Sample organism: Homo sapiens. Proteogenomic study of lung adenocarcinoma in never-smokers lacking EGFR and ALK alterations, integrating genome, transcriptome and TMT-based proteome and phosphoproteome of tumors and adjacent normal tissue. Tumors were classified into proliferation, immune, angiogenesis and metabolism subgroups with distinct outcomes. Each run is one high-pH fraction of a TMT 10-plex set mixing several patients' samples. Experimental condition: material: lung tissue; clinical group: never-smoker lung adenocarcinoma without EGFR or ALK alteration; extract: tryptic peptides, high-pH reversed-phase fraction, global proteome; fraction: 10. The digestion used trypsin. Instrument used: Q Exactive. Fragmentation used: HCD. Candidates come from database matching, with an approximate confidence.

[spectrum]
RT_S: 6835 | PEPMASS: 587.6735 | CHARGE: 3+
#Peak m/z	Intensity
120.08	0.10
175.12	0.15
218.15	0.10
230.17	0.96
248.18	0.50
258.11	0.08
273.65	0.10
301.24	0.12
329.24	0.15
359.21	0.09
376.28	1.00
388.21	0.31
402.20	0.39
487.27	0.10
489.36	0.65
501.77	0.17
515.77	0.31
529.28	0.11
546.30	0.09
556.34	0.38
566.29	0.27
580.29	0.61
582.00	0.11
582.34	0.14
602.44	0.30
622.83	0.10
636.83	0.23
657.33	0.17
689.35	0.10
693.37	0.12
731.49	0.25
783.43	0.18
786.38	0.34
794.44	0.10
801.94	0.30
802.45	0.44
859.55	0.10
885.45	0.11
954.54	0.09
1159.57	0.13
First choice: [TMT6plex]-C[Carbamidomethyl]RQEVQELLK[TMT6plex] (firm, 99%)
Modified residues: a TMT 6/10/11-plex tag on the N-terminus, carbamidomethylation on C1 and a TMT 6/10/11-plex tag on K10
Molecular formula: C70[13C]8H135N19[15N]2O22S
Calculated monoisotopic mass: 1760.0020 Da
Share of listed intensity explained: 63%
Cleavages seen: 7 of 9
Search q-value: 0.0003
Neutral mass: 1759.999 Da
Ion assignments:
- 376.28: y1
- 230.17: cleaved tag
- 489.36: y2
- 580.29: b7^2+
- 402.20: b4^2+
- 786.38: b4-NH3
- 515.77: b6^2+
- 602.44: y3
- 731.49: y4
- 636.83: b8^2+
- 657.33: b3-NH3
- 582.34: parent-NH3^3+ isotope
- 1159.57: b7
- 693.37: b9^2+
- 529.28: b2-NH3
- 885.45: b5-NH3
- 582.00: parent-NH3^3+
- 859.55: y5
- 273.65: b2^2+
- 546.30: b2
- 258.11: QE internal